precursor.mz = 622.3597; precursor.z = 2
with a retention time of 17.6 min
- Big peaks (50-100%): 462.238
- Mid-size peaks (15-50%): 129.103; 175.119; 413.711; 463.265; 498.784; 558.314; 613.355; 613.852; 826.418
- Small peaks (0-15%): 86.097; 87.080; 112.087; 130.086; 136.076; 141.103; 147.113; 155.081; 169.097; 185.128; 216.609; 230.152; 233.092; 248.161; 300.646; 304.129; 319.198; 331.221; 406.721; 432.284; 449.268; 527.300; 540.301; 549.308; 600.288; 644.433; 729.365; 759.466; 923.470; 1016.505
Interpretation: GRRDDIVLATK (high, 99%)
Molecular formula: C52H94N18O17 | Precursor mass error: +0.3 ppm | Bond coverage: 6 of 10 | Protein match: Aldoketoreductase (FRAAL5526, Q0REF1) | Neutral mass: 1242.705 Da | Order not shown by the fragments: G1-D4, I6-V7
Peak identities: 147.113 y1, 248.161 y2, 319.198 y3, 432.284 y4, 644.433 y6, 759.466 y7, 600.288 b5, 300.646 b5^2+, 406.721 b7^2+, 463.265 b8^2+, 498.784 b9^2+, 549.308 b10^2+, 129.103 y1-H2O, 130.086 y1-NH3, 230.152 y2-H2O, 540.301 b10-H2O^2+, 613.355 parent-H2O^2+, 613.852 parent-NH3^2+, 86.097 imm(L/I), 112.087 imm(R-NH3)

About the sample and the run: The biological material was derived from Frankia alni ACN14a. Experimental condition: strain: ACN14a. Protease for the digest: trypsin. MS used: Q Exactive.